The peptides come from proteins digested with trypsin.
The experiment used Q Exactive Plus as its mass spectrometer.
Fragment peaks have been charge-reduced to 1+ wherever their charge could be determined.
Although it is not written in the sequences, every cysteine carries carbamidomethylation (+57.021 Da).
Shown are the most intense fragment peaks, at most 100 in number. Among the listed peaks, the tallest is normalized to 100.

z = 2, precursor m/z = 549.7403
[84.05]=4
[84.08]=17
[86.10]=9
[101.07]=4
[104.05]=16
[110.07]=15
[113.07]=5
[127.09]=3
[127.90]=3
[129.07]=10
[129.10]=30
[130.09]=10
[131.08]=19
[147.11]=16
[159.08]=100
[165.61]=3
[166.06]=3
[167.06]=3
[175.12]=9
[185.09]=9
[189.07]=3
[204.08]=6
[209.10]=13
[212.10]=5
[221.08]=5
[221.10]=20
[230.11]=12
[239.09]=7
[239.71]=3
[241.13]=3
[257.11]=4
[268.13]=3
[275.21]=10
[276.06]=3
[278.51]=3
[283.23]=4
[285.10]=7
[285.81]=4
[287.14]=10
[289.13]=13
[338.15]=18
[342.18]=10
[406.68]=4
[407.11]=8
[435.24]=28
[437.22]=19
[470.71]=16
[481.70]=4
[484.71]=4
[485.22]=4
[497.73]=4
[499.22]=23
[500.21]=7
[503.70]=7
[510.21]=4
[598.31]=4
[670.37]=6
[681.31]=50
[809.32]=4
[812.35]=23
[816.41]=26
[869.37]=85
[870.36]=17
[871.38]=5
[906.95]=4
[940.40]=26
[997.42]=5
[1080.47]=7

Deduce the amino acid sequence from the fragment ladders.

Since the precursor at m/z 549.7403 has charge 2+, its neutral mass is 1097.466 Da.

y fragments, read from the C-terminus, starting with one water and one proton (19.018):
y1 147.11: +128.09 = K
y2 275.21: +128.10 = K
y3 435.24: +160.03 = C(+57.02)
y5 681.31: +246.07 = a gap consistent with D + M
y6 812.35: +131.04 = M
y7 869.37: +57.02 = G
y8 940.40: +71.03 = A
y9 997.42: +57.02 = G
Interval from the last y ion to the full peptide (MH+): 101.05 = T

Start at 1.007 (a proton) and follow the b series from the N-terminus:
b2 159.08: +158.07 = a gap consistent with A + S, or G + T
b3 230.11: +71.03 = A
b4 287.14: +57.03 = G

The steps fix TGAGM[246.07 Da]CKK, where a mass stands for residues that they leave open.

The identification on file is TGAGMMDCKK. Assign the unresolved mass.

246.07: MD, 246.067 by calculation
Its calculated mass is 1097.467 Da, and the precursor gives 1097.466.

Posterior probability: 0.99
Identified fragments:
y(1)	147.11
y(2)	275.21
y(3)	435.24
y(5)	681.31
y(6)	812.35
y(6)²⁺	406.68
y(7)	869.37
y(8)	940.40
y(8)²⁺	470.71
y(9)	997.42
y(9)²⁺	499.22
b(2)	159.08
b(3)	230.11
b(4)	287.14
y(1)-H2O	129.10
y(1)-NH3	130.09
b(3)-H2O	212.10
a(2)	131.08
int GA-CO	101.07
int GA	129.07
int GM	189.07
int DC	276.06
int CK	289.13
int MDC	407.11
Imm-K-NH3	84.08
Imm-M	104.05